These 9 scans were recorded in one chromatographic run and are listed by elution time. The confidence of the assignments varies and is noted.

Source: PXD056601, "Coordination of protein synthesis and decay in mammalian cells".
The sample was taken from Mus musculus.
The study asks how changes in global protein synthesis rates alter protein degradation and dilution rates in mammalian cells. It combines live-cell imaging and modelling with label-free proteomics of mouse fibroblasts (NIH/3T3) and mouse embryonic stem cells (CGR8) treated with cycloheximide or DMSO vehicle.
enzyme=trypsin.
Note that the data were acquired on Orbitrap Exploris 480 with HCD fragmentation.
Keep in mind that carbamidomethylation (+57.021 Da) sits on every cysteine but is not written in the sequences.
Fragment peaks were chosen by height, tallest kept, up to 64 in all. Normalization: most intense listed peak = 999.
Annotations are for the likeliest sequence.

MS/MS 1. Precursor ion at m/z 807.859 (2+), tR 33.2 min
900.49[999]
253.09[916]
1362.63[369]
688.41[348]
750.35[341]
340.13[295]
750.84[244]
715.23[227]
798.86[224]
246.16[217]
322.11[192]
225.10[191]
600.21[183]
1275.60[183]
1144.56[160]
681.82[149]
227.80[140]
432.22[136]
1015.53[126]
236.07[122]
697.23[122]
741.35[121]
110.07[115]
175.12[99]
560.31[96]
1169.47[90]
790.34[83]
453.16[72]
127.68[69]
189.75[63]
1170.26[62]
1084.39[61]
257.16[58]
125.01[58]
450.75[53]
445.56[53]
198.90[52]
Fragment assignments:
  900.49 y8
  253.09 b2
  1362.63 y12
  688.41 y6
  750.35 y13²⁺
  340.13 b3
  715.23 b6
  798.86 precursor-H2O²⁺
  246.16 y2
  322.11 b3-H2O
  225.10 a2
  600.21 b5
  1275.60 y11
  1144.56 y10
  681.82 y12²⁺
  432.22 y4
  1015.53 y9
  697.23 b6-H2O
  741.35 y13-H2O²⁺
  110.07 immonium H
  175.12 y1
  560.31 y5
  453.16 b4-H2O
  450.75 y8²⁺
ID: DHSMEDPDKKGEAR
How sure: near certain
Other candidates: none

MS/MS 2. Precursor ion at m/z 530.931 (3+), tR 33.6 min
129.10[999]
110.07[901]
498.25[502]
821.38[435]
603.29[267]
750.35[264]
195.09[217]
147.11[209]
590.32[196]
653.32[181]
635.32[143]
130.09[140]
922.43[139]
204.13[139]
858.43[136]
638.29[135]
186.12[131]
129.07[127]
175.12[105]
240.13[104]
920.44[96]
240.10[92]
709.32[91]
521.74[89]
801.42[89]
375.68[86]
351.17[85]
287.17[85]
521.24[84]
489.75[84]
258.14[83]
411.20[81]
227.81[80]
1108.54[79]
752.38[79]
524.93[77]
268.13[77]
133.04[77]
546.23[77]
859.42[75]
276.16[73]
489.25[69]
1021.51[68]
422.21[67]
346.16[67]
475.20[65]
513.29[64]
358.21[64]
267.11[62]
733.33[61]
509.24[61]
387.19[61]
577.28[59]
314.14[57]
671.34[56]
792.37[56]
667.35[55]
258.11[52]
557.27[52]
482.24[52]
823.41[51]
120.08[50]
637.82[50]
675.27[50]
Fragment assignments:
  129.10 y1-H2O
  821.38 y7
  603.29 y11²⁺
  750.35 y6
  147.11 y1
  590.32 y5
  653.32 b6-H2O
  130.09 y1-NH3
  920.44 y8
  240.10 b2-H2O
  521.74 b10-NH3²⁺ isotope
  375.68 y6²⁺
  521.24 b10-NH3²⁺
  258.14 y2-H2O
  411.20 y7²⁺
  1108.54 y10
  524.93 precursor-H2O³⁺
  133.04 immonium C(cam)
  276.16 y2
  1021.51 y9
  346.16 int CGK
  358.21 a3
  733.33 y6-NH3
  387.19 y3-H2O
  671.34 b6
  667.35 y12²⁺
  258.11 b2
ID: EQKPSTVACGKEEK
How sure: near certain
Other candidates: none
Likely interfering peptide: HGSNLEAM(+15.99)GK (2+), giving b2 195.09, y2 204.13, y3 351.17, y4 422.21, b6 638.29, y9 922.43

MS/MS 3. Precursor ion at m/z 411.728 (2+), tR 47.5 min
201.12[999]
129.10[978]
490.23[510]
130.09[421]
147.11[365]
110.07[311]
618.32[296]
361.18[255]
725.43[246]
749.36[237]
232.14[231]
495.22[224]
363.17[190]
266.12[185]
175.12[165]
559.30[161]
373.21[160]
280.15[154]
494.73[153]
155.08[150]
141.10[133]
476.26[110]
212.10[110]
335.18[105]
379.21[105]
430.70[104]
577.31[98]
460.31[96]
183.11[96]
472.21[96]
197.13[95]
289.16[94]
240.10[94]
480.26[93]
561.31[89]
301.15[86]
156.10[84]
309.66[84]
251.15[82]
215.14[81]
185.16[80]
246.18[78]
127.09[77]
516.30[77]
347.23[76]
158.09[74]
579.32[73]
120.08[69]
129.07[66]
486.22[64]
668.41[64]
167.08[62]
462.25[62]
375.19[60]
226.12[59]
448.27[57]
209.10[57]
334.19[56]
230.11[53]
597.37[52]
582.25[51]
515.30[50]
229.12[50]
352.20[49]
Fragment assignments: no assignments
ID: no peptide assigned
Part of the spectrum fits: DLQEMKEEGR (3+), giving y1 175.12, b2 229.12, y2 232.14, y3 361.18, b4 486.22, y4 490.23, y5 618.32, y6 749.36

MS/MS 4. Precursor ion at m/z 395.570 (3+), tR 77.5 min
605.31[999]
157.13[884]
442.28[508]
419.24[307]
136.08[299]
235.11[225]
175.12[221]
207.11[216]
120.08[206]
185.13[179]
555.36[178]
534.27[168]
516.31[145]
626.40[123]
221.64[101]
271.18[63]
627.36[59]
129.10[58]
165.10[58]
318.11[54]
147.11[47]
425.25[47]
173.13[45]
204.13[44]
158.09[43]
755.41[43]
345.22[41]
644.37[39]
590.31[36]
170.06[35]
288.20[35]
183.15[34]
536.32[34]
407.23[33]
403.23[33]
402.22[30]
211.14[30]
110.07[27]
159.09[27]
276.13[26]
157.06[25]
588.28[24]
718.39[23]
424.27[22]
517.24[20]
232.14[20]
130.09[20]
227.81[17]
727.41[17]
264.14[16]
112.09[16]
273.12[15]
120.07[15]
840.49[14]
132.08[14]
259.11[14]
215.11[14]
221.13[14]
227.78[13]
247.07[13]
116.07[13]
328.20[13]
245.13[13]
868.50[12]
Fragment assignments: no assignments
ID: not identified

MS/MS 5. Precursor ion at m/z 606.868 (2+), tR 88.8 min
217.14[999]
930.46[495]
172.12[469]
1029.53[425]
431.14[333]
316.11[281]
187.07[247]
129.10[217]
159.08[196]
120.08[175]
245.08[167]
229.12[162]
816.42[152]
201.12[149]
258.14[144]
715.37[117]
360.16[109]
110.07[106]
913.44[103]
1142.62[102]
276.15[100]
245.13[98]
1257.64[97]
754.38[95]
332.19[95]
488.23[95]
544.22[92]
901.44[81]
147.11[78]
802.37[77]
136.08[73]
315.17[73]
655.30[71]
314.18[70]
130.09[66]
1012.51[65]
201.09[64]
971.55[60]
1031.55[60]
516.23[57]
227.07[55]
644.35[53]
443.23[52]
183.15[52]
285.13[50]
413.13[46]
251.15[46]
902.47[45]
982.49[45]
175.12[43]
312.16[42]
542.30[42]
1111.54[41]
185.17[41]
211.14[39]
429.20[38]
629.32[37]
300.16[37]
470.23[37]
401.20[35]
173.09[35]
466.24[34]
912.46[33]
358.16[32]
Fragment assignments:
  971.55 y9
  175.12 y1
ID: KLEELLLGAAR
How sure: toss-up
Other candidates: none
Likely interfering peptide: MLDAEDIVNTARPDEK (3+), giving y1 147.11, y2 276.15, b3 360.16, y4 488.23, y6 715.37, y7 816.42, y8 930.46, y9 1029.53, y10 1142.62, y11 1257.64

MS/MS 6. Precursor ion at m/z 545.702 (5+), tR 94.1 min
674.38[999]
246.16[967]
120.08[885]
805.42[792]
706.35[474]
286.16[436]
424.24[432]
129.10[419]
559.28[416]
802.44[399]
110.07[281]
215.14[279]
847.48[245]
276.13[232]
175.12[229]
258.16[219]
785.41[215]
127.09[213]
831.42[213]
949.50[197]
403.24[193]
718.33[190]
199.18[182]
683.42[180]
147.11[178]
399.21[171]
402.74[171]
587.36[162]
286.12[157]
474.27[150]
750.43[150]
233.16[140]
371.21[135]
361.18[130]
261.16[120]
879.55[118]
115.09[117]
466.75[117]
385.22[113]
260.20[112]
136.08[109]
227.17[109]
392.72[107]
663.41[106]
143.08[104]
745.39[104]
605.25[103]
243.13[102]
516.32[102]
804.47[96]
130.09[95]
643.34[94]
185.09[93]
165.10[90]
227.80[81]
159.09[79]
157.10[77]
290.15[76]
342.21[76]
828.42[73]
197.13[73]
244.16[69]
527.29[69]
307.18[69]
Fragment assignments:
  129.10 y1-H2O
  110.07 immonium H
  949.50 b17-H2O²⁺
  199.18 a2
  147.11 y1
  399.21 b7-NH3²⁺
  260.20 y2
  227.17 b2
  130.09 y1-NH3
ID: ILKDQDTLMQHGIHDGLTVHLVIK
How sure: toss-up
Other candidates: none

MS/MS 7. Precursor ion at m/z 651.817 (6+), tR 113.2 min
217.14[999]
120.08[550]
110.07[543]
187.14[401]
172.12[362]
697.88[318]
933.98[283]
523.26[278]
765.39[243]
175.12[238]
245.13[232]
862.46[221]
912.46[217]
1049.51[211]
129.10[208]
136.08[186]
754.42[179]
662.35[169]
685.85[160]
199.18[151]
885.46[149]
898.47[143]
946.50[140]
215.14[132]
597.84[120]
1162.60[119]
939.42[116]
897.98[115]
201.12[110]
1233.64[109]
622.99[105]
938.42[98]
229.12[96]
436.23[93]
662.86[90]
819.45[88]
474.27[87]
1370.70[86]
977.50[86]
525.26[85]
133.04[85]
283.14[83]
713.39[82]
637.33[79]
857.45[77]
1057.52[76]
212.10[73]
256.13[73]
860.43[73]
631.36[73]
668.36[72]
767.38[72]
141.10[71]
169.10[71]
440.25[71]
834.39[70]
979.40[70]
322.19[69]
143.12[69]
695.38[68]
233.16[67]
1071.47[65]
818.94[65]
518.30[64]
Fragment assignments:
  217.14 a2
  120.08 immonium F
  110.07 immonium H
  187.14 int TI-CO
  933.98 y18²⁺
  523.26 y5
  765.39 y7
  175.12 y1
  245.13 b2
  912.46 y8
  1049.51 y9
  685.85 y12²⁺
  885.46 y17²⁺
  215.14 int TI
  1162.60 y10
  201.12 int LD-CO
  1233.64 y11
  622.99 y18³⁺
  229.12 int LD
  436.23 y4
  1370.70 y12
  977.50 y19²⁺
  525.26 y9²⁺
  133.04 immonium C(cam)
  283.14 int PGQ
  1057.52 y20²⁺
  212.10 int PGG
  322.19 y2
ID: MLLDSEDHPGQLKDNVCSPGGATIHALHFLESGGFR
How sure: very likely
Other candidates: none

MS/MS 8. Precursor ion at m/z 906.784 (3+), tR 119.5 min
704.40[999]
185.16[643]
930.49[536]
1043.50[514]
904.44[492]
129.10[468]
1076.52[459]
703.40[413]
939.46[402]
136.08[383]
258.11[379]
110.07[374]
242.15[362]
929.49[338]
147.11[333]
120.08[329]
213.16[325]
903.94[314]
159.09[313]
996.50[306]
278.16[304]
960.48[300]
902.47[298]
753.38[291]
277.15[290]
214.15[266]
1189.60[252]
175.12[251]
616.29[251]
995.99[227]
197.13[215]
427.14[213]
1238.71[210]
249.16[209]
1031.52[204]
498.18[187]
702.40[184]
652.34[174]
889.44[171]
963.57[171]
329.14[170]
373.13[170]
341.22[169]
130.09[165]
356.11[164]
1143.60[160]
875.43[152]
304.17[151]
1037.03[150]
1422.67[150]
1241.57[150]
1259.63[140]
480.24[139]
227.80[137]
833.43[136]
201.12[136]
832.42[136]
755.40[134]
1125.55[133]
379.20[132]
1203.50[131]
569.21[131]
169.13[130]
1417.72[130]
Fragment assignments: no assignments
ID: no reliable match

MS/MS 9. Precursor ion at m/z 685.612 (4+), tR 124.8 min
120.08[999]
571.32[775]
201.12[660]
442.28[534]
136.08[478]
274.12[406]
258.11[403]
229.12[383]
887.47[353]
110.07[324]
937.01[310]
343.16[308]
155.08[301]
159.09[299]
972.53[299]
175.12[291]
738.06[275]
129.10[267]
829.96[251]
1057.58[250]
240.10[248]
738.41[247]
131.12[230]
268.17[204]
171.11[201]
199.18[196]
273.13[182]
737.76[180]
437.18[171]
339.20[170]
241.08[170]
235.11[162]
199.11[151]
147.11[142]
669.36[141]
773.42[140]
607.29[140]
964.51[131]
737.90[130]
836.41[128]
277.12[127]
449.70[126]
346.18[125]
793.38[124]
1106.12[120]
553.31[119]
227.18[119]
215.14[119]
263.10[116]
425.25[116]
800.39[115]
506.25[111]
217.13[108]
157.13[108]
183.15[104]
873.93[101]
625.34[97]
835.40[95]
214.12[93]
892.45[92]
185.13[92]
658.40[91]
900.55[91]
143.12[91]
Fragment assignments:
  201.12 a2
  229.12 b2
  887.47 y15²⁺
  110.07 immonium H
  937.01 y16²⁺
  343.16 b3
  159.09 immonium W
  972.53 y17²⁺
  175.12 y1
  829.96 y14²⁺
  1057.58 y19²⁺
  268.17 int PGL
  339.20 int PGLA
  669.36 y11²⁺
  773.42 y6
  737.90 y12²⁺
  1106.12 y20²⁺
  658.40 y5
ID: DLNWPGLAVDLAHHLQVSDDVIRR
How sure: near certain
Other candidates: none